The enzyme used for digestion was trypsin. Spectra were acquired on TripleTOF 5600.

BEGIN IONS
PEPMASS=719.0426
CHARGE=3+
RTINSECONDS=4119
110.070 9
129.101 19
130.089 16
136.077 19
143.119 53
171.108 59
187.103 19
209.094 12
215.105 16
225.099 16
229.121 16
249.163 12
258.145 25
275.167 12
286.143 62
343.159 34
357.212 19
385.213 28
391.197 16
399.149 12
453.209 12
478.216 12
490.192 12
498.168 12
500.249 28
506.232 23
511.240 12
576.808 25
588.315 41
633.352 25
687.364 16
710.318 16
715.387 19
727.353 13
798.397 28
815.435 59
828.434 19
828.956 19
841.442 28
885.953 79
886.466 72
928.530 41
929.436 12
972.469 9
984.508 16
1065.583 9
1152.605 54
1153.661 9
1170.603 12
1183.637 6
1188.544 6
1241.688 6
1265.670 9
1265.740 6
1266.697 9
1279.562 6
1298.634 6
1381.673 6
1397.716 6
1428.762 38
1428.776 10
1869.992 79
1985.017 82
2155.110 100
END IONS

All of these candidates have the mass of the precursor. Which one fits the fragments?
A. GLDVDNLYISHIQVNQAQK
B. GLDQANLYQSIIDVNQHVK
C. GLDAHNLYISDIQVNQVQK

The answer is A. Number of matched b and y ions: 17 for A, 3 for B and 4 for C.

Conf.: 99%
Peaks accounted for:
110.070 immonium H
129.101 y1-H2O
136.077 immonium Y
143.119 a2
215.105 int. DV
225.099 int. SH
229.121 y4-NH3(2+)
258.145 a3
275.167 y2
286.143 b3
343.159 int. DNL
357.212 a4
385.213 b4
391.197 int. NLY
576.808 y10(2+)
588.315 y5
633.352 y11(2+)
727.353 b7
798.397 y7-NH3
815.435 y7
828.434 y14(2+)
841.442 b15(2+)
885.953 y15(2+)
928.530 y8
984.508 y17-NH3(2+)
1065.583 y9
1152.605 y10
1428.762 y12
1869.992 y16
1985.017 y17
2155.110 parent